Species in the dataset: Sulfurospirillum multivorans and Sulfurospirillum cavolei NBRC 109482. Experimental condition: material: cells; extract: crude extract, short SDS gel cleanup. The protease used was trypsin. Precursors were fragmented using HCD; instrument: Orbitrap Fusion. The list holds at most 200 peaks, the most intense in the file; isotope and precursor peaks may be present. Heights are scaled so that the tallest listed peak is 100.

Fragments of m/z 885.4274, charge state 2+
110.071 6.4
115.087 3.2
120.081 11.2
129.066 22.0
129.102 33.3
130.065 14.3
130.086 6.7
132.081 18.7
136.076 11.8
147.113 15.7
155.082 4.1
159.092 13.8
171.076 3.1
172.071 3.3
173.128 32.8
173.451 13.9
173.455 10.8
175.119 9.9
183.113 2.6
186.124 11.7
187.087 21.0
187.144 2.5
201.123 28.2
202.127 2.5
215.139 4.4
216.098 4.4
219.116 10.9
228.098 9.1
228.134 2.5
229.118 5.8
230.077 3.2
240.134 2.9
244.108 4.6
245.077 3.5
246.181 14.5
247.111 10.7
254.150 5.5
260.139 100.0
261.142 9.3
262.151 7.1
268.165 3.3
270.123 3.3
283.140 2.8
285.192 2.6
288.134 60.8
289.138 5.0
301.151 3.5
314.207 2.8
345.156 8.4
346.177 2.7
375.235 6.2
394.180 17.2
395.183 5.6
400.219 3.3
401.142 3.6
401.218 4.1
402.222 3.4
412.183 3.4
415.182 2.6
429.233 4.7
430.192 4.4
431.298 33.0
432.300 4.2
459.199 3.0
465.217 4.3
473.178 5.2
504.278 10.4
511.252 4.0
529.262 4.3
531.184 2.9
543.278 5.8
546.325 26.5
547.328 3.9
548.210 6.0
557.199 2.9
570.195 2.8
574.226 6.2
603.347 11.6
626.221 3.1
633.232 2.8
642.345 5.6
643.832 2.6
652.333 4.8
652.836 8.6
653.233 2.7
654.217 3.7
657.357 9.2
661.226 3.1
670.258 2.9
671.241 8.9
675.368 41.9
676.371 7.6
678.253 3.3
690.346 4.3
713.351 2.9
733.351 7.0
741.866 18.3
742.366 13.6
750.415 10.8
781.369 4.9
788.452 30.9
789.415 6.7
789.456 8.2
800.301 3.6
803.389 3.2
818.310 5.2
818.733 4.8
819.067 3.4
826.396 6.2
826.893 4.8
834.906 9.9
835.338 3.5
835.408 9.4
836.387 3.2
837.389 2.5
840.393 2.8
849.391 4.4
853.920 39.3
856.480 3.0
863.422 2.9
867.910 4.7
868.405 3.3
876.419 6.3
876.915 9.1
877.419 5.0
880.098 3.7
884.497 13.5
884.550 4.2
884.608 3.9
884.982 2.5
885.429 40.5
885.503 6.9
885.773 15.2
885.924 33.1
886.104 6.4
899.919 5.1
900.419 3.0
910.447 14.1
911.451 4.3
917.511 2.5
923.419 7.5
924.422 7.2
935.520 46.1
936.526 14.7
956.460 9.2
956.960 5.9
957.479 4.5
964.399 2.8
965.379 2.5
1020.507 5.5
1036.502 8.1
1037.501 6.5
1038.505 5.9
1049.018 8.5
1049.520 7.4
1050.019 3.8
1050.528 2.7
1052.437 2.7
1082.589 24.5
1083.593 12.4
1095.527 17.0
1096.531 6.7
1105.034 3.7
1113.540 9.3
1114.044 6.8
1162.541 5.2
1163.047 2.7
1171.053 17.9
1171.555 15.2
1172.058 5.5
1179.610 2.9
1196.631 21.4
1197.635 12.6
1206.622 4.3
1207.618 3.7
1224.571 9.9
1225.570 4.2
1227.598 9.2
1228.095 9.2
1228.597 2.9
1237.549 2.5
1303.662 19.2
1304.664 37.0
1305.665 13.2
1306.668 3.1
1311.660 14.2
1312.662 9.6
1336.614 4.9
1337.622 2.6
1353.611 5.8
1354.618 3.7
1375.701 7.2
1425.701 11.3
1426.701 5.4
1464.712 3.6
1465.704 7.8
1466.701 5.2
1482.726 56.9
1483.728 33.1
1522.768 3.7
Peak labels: y1 +K (147.113) | y2 +V (246.181) | y4 +GK (431.298) | y5 +D (546.325) | y6 +E (675.368) | y7 +I (788.452) | y8 +F (935.520) | y9 +F (1082.589) | y10 +N (1196.631) | y11 +D (1311.660) | y12 +N (1425.701) | y12^2+ (713.351) | y13 +G (1482.726) | y13^2+ (741.866) | y14^2+ +W (834.906) | b2 +TW (288.134) | b3 +G (345.156) | b4 +N (459.199) | b5 +D (574.226) | b7 +NF (835.338) | y1-H2O (129.102) | y1-NH3 (130.086) | y6-H2O (657.357) | y8-H2O (917.511) | y10-NH3 (1179.610) | y13-H2O (1464.712) | y13-NH3 (1465.704) | y13-NH3^2+ (733.351) | y14-NH3^2+ (826.396) | b2-H2O (270.123) | b5-NH3 (557.199) | b6-H2O (670.258) | b6-NH3 (671.241) | b7-NH3 (818.310) | b8-H2O (964.399) | b8-NH3 (965.379) | a2 (260.139) | precursor-H2O^2+ (876.419) | precursor-NH3^2+ (876.915) | precursor^2+ (885.429) | GN internal (172.071) | GK internal (186.124) | ND internal (230.077) | WG internal (244.108) | ED internal (245.077) | GKV internal (285.192) | DGK internal (301.151) | DGKV internal (400.219) | GNDN internal (401.142) | IEDG internal (415.182) | EDGK internal (430.192) | WGND internal (473.178) | imm F (120.081) | imm W (159.092) | a2 13C (261.142) | b2 13C (289.138) | y4 13C (432.300) | y5 13C (547.328) | y6 13C (676.371) | y13^2+ 13C (742.366) | y7 13C (789.456) | y14-NH3^2+ 13C (826.893) | y14^2+ 13C (835.408) | precursor-NH3^2+ 13C (877.419) | precursor^2+ 13C (885.924) | y8 13C (936.526) | y9 13C (1083.593) | y10 13C (1197.635) | y11 13C (1312.662) | y12 13C (1426.701) | y13-NH3 13C (1466.701) | y13 13C (1483.728)
Ranking:
1. TWGNDNFFIEDGKVK - 99%
Modifications: none
Error: -1.0 ppm
Intensity explained: 51%
From protein: Arginine decarboxylase (speA, A0AA86AM01)
Protein positions: 7-21
Protein's organism: Sulfurospirillum multivorans
Precursor neutral mass: 1768.840 Da
Residues the ladder does not order: G12-K13